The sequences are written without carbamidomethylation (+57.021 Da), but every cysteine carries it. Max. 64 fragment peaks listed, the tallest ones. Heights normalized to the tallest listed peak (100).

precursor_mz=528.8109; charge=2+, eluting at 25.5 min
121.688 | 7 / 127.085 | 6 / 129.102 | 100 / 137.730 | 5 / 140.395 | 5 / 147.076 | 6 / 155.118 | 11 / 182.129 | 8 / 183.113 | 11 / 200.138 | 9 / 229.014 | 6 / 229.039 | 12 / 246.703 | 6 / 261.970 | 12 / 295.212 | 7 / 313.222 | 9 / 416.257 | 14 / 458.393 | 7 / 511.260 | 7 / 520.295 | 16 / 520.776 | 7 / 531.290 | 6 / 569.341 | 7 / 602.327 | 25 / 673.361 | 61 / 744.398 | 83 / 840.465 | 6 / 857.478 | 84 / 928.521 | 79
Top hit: KALAAADRLQ
Match confidence: confident
Alternative assignments: nothing close
Formula: C45H81N15O14
Theoretical neutral mass: 1055.6087 Da
Mass error: -1.4 ppm
Explained intensity: 68%
Cleavages seen: 8 of 9
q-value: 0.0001
Taxon: Homo sapiens
Measured neutral mass: 1055.607 Da
Stretches of unproven order: R8-L9
Ions assigned: 857.478 -> y8; 744.398 -> y7; 928.521 -> y9; 673.361 -> y6; 602.327 -> y5; 520.295 -> precursor-NH3^2; 416.257 -> y3; 183.113 -> b2-NH3; 313.222 -> b3; 200.138 -> b2; 182.129 -> b2-H2O; 295.212 -> b3-H2O; 147.076 -> y1; 531.290 -> y4; 840.465 -> y8-NH3

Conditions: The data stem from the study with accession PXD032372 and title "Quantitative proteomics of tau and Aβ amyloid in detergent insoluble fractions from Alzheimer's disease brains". The material is from Homo sapiens. The protease used was Lys-N. Recorded with HCD fragmentation (instrument: Orbitrap Eclipse).